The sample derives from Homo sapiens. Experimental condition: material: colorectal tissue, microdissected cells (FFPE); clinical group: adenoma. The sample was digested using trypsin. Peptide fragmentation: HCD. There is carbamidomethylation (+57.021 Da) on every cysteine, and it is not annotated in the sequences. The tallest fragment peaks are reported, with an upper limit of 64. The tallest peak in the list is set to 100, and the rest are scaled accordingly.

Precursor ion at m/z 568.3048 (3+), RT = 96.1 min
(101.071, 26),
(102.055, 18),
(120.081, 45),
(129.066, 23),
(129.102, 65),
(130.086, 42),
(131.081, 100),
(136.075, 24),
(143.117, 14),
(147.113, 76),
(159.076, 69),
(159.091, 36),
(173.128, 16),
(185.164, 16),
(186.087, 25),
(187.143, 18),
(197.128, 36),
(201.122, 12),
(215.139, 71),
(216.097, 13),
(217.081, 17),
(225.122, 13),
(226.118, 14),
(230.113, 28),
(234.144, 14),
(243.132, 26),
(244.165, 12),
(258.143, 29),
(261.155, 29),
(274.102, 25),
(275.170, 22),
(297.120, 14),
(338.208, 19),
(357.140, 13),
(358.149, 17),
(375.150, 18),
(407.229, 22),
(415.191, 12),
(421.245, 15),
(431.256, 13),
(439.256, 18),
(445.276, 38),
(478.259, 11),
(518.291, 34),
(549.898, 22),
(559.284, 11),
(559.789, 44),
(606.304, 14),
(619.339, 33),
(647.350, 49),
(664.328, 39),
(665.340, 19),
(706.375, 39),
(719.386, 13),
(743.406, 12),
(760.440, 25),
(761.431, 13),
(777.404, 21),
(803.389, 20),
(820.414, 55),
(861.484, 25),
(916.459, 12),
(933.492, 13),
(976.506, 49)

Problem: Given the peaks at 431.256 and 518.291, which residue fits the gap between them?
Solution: Taking the difference yields 87.035, in agreement with serine (S), residue mass 87.032.

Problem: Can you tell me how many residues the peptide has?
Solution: The peptide is 16 residues long.

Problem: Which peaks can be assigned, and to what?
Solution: 131.081 is y2²⁺, 147.113 is y1, 215.139 is a2, 129.102 is y1-H2O, 820.414 is y8, 559.789 is y11²⁺, 130.086 is y1-NH3, 706.375 is y7, 518.291 is y5, 619.339 is y6, 258.143 is internal SGL, 261.155 is y2, 101.071 is immonium Q, 243.132 is b2, 803.389 is y8-NH3, 338.208 is b3-H2O, 665.340 is y13-H2O²⁺, 439.256 is b4-H2O, 102.055 is a1, 933.492 is y9, 431.256 is y4, 225.122 is b2-H2O, 916.459 is y9-NH3, 415.191 is internal TQGQ

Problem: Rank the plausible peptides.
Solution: EILTQGQINSTSGLNK 0.99

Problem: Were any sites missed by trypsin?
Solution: There are none.

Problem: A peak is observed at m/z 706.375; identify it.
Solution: The peak at m/z 706.375 is the ion y7, which here means the last 7 residues (STSGLNK), charge 1+.